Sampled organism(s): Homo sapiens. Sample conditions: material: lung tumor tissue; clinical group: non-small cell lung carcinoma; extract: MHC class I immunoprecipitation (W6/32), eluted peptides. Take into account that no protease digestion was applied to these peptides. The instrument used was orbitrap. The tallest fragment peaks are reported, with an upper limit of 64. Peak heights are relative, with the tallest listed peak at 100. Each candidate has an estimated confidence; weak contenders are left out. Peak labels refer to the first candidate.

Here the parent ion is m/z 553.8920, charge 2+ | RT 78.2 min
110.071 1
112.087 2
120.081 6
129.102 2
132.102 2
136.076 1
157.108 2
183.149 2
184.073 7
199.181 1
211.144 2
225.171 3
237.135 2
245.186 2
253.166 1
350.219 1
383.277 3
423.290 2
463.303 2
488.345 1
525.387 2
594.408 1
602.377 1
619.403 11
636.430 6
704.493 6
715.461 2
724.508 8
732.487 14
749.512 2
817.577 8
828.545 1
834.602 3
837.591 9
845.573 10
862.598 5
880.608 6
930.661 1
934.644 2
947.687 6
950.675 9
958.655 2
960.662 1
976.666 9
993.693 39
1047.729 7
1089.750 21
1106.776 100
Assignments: imm(R-NH3) 112.087; y1 132.102; y2 245.186; b2-NH3 253.166; b3 383.277; b7-NH3++ 423.290; b4-NH3 463.303; b8++ 488.345; b5-NH3 619.403; b5 636.430; y6 724.508; b6-NH3 732.487; b6 749.512; a7 834.602; y7 837.591; b7-NH3 845.573; b7 862.598; y8 950.675; b8-NH3 958.655; parent 1106.776
Candidate peptides:
#1 RLLPRLLLL (0.95)
Molecular formula: C53H99N15O10 | Theoretical neutral mass: 1105.7699 Da | Matched intensity: 57% | Protein match: Translocon-associated protein subunit alpha (SSR1, P43307) | Protein positions: 2-10 | Species: Homo sapiens